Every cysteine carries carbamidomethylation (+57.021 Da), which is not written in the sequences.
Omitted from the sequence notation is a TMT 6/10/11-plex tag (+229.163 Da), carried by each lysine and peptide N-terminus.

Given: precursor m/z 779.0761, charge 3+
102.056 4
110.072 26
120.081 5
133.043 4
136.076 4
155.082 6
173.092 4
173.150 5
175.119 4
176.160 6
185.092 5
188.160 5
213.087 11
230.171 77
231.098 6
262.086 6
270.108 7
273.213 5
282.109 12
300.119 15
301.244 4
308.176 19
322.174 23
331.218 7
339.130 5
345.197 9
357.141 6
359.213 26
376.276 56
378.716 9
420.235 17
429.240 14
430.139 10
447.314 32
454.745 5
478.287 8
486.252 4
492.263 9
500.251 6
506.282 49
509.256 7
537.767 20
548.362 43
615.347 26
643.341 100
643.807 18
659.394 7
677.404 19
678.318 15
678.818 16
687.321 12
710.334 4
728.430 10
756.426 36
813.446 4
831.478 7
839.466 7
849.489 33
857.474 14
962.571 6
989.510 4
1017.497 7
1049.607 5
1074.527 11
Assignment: EFHITCGPDSLATETAK
Conf.: almost certain, 99%
Lower-ranked matches: none in contention
Modified residues: only the fixed ones
Calculated mass: 2334.1931 Da
Mass error: +5.7 ppm
Explained intensity: 90%
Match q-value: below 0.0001
Precursor neutral mass: 2334.206 Da
Fragment annotation: 376.276 y1, 447.314 y2, 548.362 y3, 677.404 y4, 849.489 y6, 962.571 y7, 1049.607 y8, 359.213 b1, 506.282 b2, 643.341 b3, 322.174 b3^2, 756.426 b4, 378.716 b4^2, 857.474 b5, 429.240 b5^2, 1017.497 b6, 509.256 b6^2, 1074.527 b7, 537.767 b7^2, 643.807 b9^2, 687.321 b10^2, 659.394 y4-H2O, 831.478 y6-H2O, 839.466 b5-H2O, 420.235 b5-H2O^2, 500.251 b6-H2O^2, 678.318 b10-H2O^2, 331.218 a1, 478.287 a2, 615.347 a3, 728.430 a4, 989.510 a6, 155.082 int(GP), 173.092 int(AT), 185.092 int(PD-CO), 213.087 int(PD), 231.098 int(TE), 262.086 int(TC), 270.108 int(GPD), 282.109 int(PDS-H2O), 300.119 int(PDS), 357.141 int(GPDS), 430.139 int(CGPD), 102.056 immonium E, 110.072 immonium H, 120.081 immonium F, 133.043 immonium C(cam), 230.171 tag ion, 678.818 b10-H2O^2+i

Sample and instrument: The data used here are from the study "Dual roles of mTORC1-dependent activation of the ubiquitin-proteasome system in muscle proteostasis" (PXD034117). The biological source of the sample is Mus musculus. Conditions of this sample: material: skeletal muscle. Enzymatic digestion was performed using trypsin. Recorded on Q Exactive HF.